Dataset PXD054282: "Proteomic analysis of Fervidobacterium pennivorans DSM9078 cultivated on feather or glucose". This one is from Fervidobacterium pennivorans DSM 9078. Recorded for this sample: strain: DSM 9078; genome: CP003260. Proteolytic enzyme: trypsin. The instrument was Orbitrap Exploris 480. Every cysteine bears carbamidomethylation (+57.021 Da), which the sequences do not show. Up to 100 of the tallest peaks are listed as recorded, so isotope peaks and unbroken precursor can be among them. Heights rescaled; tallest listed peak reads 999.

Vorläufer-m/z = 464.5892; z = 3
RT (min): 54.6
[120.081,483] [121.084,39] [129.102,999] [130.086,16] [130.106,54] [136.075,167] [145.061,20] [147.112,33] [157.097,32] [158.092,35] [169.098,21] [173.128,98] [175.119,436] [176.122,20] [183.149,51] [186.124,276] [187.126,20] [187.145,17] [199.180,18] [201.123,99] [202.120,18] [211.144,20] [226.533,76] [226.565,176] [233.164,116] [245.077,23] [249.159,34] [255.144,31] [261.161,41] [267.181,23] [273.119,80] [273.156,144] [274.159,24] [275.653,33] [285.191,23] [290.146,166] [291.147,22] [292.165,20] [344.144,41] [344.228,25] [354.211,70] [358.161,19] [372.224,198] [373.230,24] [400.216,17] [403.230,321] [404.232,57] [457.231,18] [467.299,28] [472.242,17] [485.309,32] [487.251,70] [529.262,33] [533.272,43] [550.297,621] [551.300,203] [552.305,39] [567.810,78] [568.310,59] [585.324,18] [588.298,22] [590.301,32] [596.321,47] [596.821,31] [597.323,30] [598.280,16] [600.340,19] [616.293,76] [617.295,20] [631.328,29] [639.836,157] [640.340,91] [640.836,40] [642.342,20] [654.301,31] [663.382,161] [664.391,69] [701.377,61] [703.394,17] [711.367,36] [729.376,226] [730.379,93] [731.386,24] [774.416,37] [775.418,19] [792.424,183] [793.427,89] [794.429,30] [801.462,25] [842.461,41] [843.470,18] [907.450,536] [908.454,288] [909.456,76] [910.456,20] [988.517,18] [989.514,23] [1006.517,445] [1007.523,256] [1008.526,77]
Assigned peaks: 175.12 is y1+ +R; 290.15 is y2+ +D; 403.23 is y3+ +I; 202.12 is y3++; 550.30 is y4+ +F; 275.65 is y4++; 663.38 is y5+ +I; 792.42 is y6+ +E; 907.45 is y7+ +D; 1006.52 is y8+ +V; 567.81 is y9++ +K; 596.32 is y10++ +G; 639.84 is y11++ +S; 201.12 is b2+ +IS; 485.31 is b5+ +GKV; 600.34 is b6+ +D; 729.38 is b7+ +E; 842.46 is b8+ +I; 158.09 is y1-NH3+; 273.12 is y2-NH3+; 533.27 is y4-NH3+; 774.42 is y6-H2O+; 988.52 is y8-H2O+; 631.33 is y11-NH3++; 467.30 is b5-H2O+; 711.37 is b7-H2O+; 173.13 is a2+; 701.38 is a7+; 145.06 is int. SG; 186.12 is int. GK; 233.16 is int. IF-CO; 245.08 is int. DE; 255.14 is int. SGK-H2O; 261.16 is int. IF; 273.16 is int. SGK; 285.19 is int. GKV; 344.14 is int. VDE; 358.16 is int. DEI; 372.22 is int. SGKV; 400.22 is int. GKVD; 457.23 is int. VDEI; 472.24 is int. KVDE; 120.08 is F immonium; 121.08 is F immonium isotope; 176.12 is y1+ isotope; 187.13 is int. GK isotope; 274.16 is int. SGK isotope; 291.15 is y2+ isotope; 373.23 is int. SGKV isotope; 404.23 is y3+ isotope; 551.30 is y4+ isotope; 552.31 is y4+ 2nd isotope; 568.31 is y9++ isotope; 596.82 is y10++ isotope; 597.32 is y10++ 2nd isotope; 640.34 is y11++ isotope; 640.84 is y11++ 2nd isotope; 664.39 is y5+ isotope; 730.38 is b7+ isotope; 731.39 is b7+ 2nd isotope; 775.42 is y6-H2O+ isotope; 793.43 is y6+ isotope; 794.43 is y6+ 2nd isotope; 843.47 is b8+ isotope; 908.45 is y7+ isotope; 909.46 is y7+ 2nd isotope; 910.46 is y7+ 3rd isotope; 1007.52 is y8+ isotope; 1008.53 is y8+ 2nd isotope
First choice: ISGKVDEIFIDR
ID confidence: 0.99
Modifications: none | Molecular formula: C62H102N16O20 | Monoisotopic mass: 1390.7456 Da | Mass error: +0.1 ppm | Backbone bonds with an ion: 11 of 11 | Organism: Fervidobacterium pennivorans | Neutral mass: 1390.746 Da | Order taken from the database: none